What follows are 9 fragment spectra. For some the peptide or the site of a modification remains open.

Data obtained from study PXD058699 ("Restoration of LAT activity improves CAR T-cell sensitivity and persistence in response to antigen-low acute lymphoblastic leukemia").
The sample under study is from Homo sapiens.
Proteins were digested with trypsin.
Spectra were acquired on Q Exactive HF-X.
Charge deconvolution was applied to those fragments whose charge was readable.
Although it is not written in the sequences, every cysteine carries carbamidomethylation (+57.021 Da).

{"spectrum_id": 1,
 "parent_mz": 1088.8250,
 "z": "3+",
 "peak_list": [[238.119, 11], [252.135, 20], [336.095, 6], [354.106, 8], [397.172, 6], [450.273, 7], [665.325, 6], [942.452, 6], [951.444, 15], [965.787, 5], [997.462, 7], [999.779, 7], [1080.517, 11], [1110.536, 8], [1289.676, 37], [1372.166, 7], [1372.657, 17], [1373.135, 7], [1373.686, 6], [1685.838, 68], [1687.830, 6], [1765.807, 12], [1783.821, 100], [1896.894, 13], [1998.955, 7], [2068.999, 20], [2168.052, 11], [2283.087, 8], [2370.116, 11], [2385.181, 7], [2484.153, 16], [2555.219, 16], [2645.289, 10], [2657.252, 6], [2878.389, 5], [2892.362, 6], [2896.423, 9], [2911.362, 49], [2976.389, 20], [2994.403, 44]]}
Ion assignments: 1783.821 (y15); 1685.838 (y15-H3PO4); 2911.362 (y27); 2994.403 (y28-H3PO4); 1289.676 (y11); 2068.999 (y18); 2555.219 (y23); 2484.153 (y22); 951.444 (y8); 1896.894 (y16); 1765.807 (y15-H2O); 2168.052 (y19); 2370.116 (y21); 2645.289 (y25-H3PO4); 2283.087 (y20); 354.106 (b3); 450.273 (y4); 336.095 (b3-H2O)
Likeliest peptide: ATT(ph)PASTANSDVATIPTDT(ph)PLKEENEGFVK (0.60) / AT(ph)TPASTANSDVATIPTDT(ph)PLKEENEGFVK (0.15) / ATT(ph)PASTANSDVATIPT(ph)DTPLKEENEGFVK (0.10)
The site of the modification is ambiguous.
Species: Homo sapiens

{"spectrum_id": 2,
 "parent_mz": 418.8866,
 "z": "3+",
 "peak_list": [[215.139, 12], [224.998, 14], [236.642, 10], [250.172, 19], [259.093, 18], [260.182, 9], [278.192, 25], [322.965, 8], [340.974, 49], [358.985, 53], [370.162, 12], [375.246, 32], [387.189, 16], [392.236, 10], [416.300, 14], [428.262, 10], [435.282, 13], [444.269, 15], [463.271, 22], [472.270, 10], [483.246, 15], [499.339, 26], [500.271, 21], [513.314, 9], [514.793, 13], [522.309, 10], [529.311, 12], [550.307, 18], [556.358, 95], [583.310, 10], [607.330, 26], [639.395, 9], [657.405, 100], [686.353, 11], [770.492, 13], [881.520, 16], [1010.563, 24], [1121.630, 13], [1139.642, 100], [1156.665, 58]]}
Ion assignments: 657.405 (y6-H3PO4); 556.358 (y5-H3PO4); 499.339 (y4-H3PO4); 1010.563 (b9-H3PO4); 500.271 (b4); 250.172 (y4-H3PO4++); 387.189 (b3); 483.246 (b4-NH3); 416.300 (y3); 514.793 (y9-H3PO4++); 770.492 (y7-H3PO4); 370.162 (b3-NH3); 583.310 (b5-H2O)
Likeliest peptide: KEEITGT(ph)LRK (0.99)
Matched intensity: 39%
Species: Homo sapiens

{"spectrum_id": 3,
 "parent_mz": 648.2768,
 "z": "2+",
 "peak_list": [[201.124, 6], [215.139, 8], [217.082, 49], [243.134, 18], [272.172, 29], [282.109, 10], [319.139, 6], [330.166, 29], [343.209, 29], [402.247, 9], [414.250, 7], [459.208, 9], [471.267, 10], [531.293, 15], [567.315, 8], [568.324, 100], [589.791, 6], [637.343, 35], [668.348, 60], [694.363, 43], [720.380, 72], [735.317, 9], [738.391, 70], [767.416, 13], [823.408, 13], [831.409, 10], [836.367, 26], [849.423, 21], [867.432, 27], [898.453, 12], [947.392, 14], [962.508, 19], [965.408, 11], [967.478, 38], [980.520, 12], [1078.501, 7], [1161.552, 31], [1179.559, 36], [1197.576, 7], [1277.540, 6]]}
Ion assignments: 668.348 (y5); 967.478 (y8-H3PO4); 531.293 (y4); 767.416 (y6); 898.453 (y7); 402.247 (y3)
Likeliest peptide: ETS(ph)MVHELNR (0.80) / ET(ph)SMVHELNR (0.15)
The site of the modification is ambiguous.
Species: Homo sapiens

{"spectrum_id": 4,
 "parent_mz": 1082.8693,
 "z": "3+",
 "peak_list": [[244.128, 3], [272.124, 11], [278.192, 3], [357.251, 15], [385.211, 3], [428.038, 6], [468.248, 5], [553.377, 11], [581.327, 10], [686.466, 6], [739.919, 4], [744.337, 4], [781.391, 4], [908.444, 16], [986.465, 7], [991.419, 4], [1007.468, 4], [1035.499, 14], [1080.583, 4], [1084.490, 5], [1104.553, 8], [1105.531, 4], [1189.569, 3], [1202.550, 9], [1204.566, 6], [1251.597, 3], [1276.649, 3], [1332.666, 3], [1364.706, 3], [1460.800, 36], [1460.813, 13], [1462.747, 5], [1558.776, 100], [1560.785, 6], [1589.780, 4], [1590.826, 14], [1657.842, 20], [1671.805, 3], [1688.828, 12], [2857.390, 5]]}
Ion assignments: 1558.776 (y14); 1460.800 (y14-H3PO4); 1657.842 (y15); 357.251 (y3); 1590.826 (b16-H3PO4); 1035.499 (y9); 1688.828 (b16); 553.377 (y5); 272.124 (b3); 581.327 (b6-H2O); 468.248 (b5-H2O); 1080.583 (b11-H3PO4); 1589.780 (b15); 385.211 (b4); 244.128 (a3); 1251.597 (y11); 1671.805 (b16-NH3)
Likeliest peptide: DGVLTLANNVT(ph)PAKDVPPLSETEAT(ph)PVPIK (0.65) / DGVLT(ph)LANNVTPAKDVPPLSETEAT(ph)PVPIK (0.15) / DGVLTLANNVT(ph)PAKDVPPLSET(ph)EATPVPIK (0.05)
The site of the modification is ambiguous.
Species: Homo sapiens

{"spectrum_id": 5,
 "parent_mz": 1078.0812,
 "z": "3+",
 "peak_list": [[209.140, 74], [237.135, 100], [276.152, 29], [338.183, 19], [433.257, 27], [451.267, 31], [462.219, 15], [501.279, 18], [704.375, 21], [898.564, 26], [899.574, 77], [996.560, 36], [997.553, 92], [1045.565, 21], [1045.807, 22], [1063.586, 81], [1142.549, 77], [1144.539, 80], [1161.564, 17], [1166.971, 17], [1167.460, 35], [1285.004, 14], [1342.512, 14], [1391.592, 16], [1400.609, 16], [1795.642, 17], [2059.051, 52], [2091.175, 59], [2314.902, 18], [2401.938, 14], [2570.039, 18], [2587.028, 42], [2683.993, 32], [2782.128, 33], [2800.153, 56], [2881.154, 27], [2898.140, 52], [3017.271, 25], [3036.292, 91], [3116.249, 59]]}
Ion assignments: 237.135 (b2); 1142.549 (b10); 209.140 (a2); 2898.140 (y26-H3PO4); 2683.993 (y24-H3PO4); 451.267 (b4); 276.152 (y2); 433.257 (b4-H2O); 704.375 (b7-H3PO4); 338.183 (b3); 1795.642 (y16); 1166.971 (y21-H3PO4++); 462.219 (y4); 1342.512 (y24-H3PO4++)
Likeliest peptide: HVTLPSS(ph)PRSNT(ph)PMGDKDDDDDDDADEK (0.65) / HVTLPSS(ph)PRS(ph)NTPMGDKDDDDDDDADEK (0.15) / HVTLPS(ph)SPRSNT(ph)PMGDKDDDDDDDADEK (0.05)
The site of the modification is ambiguous.
Species: Homo sapiens

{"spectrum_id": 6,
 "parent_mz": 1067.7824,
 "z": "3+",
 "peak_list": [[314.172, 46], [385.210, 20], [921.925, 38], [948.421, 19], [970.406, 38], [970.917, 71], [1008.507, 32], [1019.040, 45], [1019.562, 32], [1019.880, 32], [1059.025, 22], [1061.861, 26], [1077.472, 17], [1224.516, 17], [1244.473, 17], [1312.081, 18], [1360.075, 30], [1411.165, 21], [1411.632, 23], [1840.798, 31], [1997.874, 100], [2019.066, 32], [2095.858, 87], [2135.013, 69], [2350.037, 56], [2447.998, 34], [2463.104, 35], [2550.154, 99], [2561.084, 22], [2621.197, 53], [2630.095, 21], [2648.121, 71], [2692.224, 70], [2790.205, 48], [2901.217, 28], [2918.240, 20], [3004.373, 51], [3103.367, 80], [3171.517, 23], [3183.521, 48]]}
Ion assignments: 2095.858 (y17-H3PO4); 2648.121 (y22-H3PO4); 970.917 (b18-NH3++); 2790.205 (y24-H3PO4); 314.172 (b3); 921.925 (b17++); 2447.998 (y20-H3PO4); 1008.507 (b10); 1360.075 (y23-H3PO4++); 2561.084 (y21-H3PO4); 385.210 (b4); 948.421 (y7); 1224.516 (y20-H3PO4++); 1244.473 (y9); 1077.472 (y8)
Likeliest peptide: ALEAASLSQHPPSLCIS(ph)DS(ph)EEEEEERK (0.55) / ALEAASLSQHPPS(ph)LCISDS(ph)EEEEEERK (0.30)
The site of the modification is ambiguous.
Species: Homo sapiens

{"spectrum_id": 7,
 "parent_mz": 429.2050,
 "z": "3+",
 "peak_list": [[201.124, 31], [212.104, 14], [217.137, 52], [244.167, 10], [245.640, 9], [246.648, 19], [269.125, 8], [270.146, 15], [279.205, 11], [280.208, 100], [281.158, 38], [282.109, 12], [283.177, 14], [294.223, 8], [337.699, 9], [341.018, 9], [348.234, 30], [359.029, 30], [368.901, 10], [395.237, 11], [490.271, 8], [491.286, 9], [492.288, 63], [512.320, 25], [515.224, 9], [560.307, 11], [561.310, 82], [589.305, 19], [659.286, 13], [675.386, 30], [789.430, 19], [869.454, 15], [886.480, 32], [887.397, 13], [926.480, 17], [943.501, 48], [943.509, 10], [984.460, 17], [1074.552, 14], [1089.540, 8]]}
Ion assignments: 217.137 (a2); 943.501 (y9-H3PO4); 886.480 (y8-H3PO4); 675.386 (y6-H3PO4); 512.320 (y5-H3PO4); 789.430 (y7-H3PO4); 984.460 (y8); 1074.552 (y10-H3PO4); 283.177 (internal-PGK); 659.286 (b6-NH3); 887.397 (y7); 269.125 (internal-GPN)
Likeliest peptide: IMGPNYT(ph)PGKK (0.99)
Matched intensity: 32%
Species: Homo sapiens

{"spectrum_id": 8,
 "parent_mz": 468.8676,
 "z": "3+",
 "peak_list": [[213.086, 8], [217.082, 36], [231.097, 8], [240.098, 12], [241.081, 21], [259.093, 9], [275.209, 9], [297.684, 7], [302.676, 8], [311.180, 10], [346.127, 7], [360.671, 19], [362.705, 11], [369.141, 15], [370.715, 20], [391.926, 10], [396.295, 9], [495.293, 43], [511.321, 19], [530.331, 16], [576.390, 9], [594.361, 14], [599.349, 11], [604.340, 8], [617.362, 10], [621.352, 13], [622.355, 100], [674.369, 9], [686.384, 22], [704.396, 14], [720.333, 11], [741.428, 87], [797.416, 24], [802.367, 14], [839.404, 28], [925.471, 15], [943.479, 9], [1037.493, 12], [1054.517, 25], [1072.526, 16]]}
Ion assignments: 217.082 (b2); 530.331 (y5-H3PO4); 704.396 (y7-H3PO4); 802.367 (y7); 617.362 (y6-H3PO4); 275.209 (y2); 346.127 (b3)
Likeliest peptide: SEEEQSSSS(ph)VKK (0.40) / SEEEQSSS(ph)SVKK (0.40) / SEEEQSS(ph)SSVKK (0.10)
The site of the modification is ambiguous.
Species: Homo sapiens

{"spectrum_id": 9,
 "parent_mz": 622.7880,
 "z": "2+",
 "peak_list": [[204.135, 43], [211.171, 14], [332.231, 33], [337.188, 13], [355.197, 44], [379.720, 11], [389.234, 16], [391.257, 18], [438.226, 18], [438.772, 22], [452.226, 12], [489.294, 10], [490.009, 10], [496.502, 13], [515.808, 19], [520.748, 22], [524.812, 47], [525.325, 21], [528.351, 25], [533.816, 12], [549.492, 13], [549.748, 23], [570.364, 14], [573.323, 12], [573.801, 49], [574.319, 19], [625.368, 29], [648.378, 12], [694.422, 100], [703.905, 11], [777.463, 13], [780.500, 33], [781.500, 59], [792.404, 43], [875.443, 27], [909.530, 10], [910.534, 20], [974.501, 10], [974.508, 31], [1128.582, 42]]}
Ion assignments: 694.422 (y7-H3PO4); 573.801 (prec-H3PO4++); 355.197 (b4-H3PO4); 204.135 (y2); 792.404 (y7); 332.231 (y3); 974.508 (y9-H3PO4); 875.443 (y8-H3PO4); 528.351 (y5); 438.226 (y8-H3PO4++)
Likeliest peptide: ATVT(ph)PS(ph)PVKGK (0.99)
Matched intensity: 42%
Species: Homo sapiens